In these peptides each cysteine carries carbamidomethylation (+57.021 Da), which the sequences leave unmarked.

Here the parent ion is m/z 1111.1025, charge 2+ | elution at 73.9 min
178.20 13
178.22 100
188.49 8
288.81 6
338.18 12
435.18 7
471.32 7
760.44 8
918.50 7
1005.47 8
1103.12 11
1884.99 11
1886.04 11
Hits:
1) LIYAGK[GG]ILSDDVPIRDYR - low
Measured neutral mass: 2220.190 Da
Peaks accounted for: 338.18 [y2], 760.44 [b6], 918.50 [y7]

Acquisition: Organism: Homo sapiens. Experimental condition: strain: HEK293T; material: cells; genotype: mysterin wild type overexpression; extract: K-ε-GG ubiquitin remnant peptide enrichment. The peptides result from digestion with trypsin. Mass spectrometer Orbitrap Fusion Lumos, fragmentation HCD.